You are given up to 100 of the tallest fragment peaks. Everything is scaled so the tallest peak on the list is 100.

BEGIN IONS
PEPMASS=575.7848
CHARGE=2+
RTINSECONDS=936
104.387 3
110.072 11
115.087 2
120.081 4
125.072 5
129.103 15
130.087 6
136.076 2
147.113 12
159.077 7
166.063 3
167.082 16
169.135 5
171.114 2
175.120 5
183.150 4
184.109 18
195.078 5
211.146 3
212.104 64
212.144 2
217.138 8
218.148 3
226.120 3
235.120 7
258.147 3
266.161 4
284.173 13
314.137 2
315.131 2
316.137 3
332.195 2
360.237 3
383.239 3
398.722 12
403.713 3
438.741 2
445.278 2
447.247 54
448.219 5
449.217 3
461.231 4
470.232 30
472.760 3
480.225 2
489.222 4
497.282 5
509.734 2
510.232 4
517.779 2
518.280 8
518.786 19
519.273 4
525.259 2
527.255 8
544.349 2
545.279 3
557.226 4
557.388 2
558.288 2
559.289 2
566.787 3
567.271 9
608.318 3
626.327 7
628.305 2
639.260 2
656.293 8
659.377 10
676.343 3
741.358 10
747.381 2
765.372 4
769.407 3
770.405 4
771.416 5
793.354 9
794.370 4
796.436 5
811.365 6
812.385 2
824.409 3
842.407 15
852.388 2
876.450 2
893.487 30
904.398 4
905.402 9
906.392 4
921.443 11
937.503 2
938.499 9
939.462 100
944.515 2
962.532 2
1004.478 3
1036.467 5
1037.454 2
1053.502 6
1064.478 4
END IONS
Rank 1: PNPTDENVHK, probability 99%
Mods: none; Formula: C48H75N15O18; Bonds covered: 9 of 9; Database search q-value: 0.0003; From protein: L-threonine dehydrogenase (C3Y92_00550, A0A4P6HFU0); Protein positions: 74-83; Neutral mass: 1149.555 Da; Specificity: one end was not made by the enzyme; Order not shown by the fragments: none
Explained peaks:
y1+	147.113
y2+	284.173
y3+	383.239
y4+	497.282
y5+	626.327
y6+	741.358
y7+	842.407
y8+	939.462
y8++	470.232
y9+	1053.502
y9++	527.255
b2+	212.104
y1-H2O+	129.103
y1-NH3+	130.087
y2-H2O+	266.161
y5-H2O+	608.318
y8-H2O+	921.443
y8-H2O++	461.231
y9-NH3+	1036.467
b2-NH3+	195.078
a2+	184.109
p-NH3++	567.271
internal PTD	314.137
internal ENVH	480.225
internal PTDEN	557.226
internal PTDENV	656.293
imm H	110.072

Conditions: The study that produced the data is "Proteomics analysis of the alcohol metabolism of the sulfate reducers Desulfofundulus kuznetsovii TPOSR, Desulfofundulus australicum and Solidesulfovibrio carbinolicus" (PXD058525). Conditions of this sample: material: cells; genotype: wild type; treatment: electron donor: methanol; dose: 20 mM; medium: sulfate basal medium with cobalt and vitamin B12; time: mid-exponential phase. Protein cleavage by trypsin. The measurements used Orbitrap Exploris 480 as the mass spectrometer and HCD for fragmentation.